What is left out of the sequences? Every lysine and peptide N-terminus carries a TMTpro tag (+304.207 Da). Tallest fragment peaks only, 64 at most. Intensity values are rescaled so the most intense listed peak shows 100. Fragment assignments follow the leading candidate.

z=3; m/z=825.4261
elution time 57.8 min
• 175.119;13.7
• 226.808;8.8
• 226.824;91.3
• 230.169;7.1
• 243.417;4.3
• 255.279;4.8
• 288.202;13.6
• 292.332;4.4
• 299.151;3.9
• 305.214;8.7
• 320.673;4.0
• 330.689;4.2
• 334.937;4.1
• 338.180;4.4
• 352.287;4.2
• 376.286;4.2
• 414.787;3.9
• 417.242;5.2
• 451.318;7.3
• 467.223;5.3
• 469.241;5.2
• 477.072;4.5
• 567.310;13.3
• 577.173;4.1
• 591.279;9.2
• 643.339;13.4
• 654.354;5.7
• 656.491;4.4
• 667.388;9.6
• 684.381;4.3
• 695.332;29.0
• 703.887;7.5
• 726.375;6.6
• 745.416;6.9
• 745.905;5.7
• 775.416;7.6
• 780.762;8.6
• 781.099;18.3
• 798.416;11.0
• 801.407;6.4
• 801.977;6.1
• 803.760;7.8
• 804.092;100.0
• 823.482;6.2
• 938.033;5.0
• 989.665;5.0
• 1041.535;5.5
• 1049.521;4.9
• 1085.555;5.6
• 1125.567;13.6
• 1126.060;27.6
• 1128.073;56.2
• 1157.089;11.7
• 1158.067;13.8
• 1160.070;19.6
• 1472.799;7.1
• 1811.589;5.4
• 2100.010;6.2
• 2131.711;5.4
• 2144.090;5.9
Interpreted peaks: 175.119: y1, 288.202: y2, 305.214: whole tag, 417.242: y3, 567.310: b2, 591.279: b7++, 643.339: y5, 801.407: b4, 804.092: parent-CH4SO+++, 1472.799: y10-CH4SO
Candidate: FDFSHNEAM(ox)KPEEIR
How sure: 0.90
PTMs: oxidation on M9
Elemental formula: C97[13C]14H170N24[15N]4O33S
Error: +0.3 ppm
Bonds covered: 7 of 14
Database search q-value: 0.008
Precursor neutral mass: 2473.256 Da
Residues the ladder does not order: F1-D2, F3-S4, H5-E7, A8-K10, P11-E12

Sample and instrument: The digesting enzyme was trypsin. Instrument = Orbitrap Fusion Lumos.